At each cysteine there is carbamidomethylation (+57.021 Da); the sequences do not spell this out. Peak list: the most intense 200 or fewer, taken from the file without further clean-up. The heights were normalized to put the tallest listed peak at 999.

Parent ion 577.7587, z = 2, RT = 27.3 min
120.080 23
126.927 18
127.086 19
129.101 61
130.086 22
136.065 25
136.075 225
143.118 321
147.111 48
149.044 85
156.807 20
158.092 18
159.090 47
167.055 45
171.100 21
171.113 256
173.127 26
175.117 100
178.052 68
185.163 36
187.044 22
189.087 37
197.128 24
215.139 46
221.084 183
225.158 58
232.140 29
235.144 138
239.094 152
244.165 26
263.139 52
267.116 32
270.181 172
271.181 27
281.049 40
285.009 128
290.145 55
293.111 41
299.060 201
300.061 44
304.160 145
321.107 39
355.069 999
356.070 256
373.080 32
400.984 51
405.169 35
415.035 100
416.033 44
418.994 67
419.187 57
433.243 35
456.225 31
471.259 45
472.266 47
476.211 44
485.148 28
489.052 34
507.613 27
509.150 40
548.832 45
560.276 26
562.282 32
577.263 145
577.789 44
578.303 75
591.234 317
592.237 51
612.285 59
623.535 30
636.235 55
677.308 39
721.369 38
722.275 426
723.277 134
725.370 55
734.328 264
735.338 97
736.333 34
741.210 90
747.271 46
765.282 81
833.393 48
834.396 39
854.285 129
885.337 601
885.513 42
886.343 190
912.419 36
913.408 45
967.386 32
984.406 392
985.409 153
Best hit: AVVYMGDDER
P(correct): 99%
Chemical formula: C48H75N13O18S
Matched intensity: 40%
Backbone bonds with an ion: 7 of 9
Order not shown by the fragments: A1-V2, G6-D7
Peaks accounted for: y1 +R 175.117 | y2 +E 304.160 | y3 +D 419.187 | y5 +GD 591.234 | y6 +M 722.275 | y7 +Y 885.337 | y8 +V 984.406 | b2 +AV 171.113 | b3 +V 270.181 | b4 +Y 433.243 | y1-NH3 158.092 | y8-NH3 967.386 | a2 143.118 | imm Y 136.075 | y5 13C 592.237 | y6 13C 723.277 | y7 13C 886.343 | y8 13C 985.409

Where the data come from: The proteins underwent trypsin digestion. Instrument = LTQ Orbitrap Elite; fragmentation = HCD.